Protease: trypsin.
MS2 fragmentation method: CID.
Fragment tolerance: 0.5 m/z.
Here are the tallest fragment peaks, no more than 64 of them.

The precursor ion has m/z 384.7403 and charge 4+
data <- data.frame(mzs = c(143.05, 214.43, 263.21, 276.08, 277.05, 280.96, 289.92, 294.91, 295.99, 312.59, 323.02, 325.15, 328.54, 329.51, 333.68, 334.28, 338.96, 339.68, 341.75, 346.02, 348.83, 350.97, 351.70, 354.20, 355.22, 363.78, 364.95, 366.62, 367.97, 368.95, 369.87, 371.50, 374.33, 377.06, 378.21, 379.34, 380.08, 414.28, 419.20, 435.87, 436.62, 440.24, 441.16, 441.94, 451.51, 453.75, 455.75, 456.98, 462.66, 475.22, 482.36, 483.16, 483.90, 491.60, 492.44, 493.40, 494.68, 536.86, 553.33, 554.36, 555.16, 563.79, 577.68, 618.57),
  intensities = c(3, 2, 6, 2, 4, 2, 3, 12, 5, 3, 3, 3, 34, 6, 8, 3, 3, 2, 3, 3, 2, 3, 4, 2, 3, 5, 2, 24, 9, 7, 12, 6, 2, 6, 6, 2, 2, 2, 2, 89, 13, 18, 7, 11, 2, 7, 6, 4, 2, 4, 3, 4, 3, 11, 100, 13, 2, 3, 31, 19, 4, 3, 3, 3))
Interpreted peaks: 492.44 is y8^2, 435.87 is y7^2, 328.54 is y8^3, 553.33 is b5, 366.62 is y9^3, 440.24 is b4, 441.94 is b8^2, 333.68 is b6^2, 441.16 is b4 isotope, 276.08 is y2
Top candidate: RILGLLDTHLKTR
Confidence: 0.99
Modified residues: none
Error: +0.9 ppm
Share of listed intensity explained: 56%
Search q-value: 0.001
Neutral mass: 1534.932 Da